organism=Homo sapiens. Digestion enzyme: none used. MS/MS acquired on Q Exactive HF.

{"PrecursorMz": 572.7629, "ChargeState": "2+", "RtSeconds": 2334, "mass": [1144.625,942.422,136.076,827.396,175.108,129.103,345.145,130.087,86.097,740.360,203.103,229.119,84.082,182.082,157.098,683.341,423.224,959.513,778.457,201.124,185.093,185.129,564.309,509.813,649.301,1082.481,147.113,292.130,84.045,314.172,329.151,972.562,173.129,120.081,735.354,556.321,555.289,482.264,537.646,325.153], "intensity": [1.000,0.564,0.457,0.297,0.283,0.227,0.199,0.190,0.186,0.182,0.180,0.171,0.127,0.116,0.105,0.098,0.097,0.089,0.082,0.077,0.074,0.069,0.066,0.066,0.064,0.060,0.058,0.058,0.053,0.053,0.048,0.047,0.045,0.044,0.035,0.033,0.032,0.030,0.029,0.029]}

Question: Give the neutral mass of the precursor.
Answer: 1143.511 Da, from (m/z − 1.00728) × 2.

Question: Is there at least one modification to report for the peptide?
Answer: Modifications to report: none.

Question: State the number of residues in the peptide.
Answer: 10 residues in total.

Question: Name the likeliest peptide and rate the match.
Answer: {"TTDSGPYFEK": "99%"}

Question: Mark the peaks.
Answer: 84.045 -> imm. E-H2O, 84.082 -> imm. K-NH3, 120.081 -> imm. F, 129.103 -> y1-H2O+, 130.087 -> y1-NH3+, 136.076 -> imm. Y, 147.113 -> y1+, 175.108 -> a2+, 185.093 -> b2-H2O+, 203.103 -> b2+, 423.224 -> y3+, 683.341 -> y5+, 740.360 -> y6+, 827.396 -> y7+, 942.422 -> y8+

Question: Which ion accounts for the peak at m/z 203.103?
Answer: Ion b2+ is the peak at m/z 203.103: the first 2 residues (TT), charge 1+.

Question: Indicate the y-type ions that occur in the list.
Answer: y1, y3, y5, y6, y7 and y8.

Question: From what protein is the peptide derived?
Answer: Trinucleotide repeat-containing gene 6B protein (TNRC6B, Q9UPQ9), residues 1128 to 1137.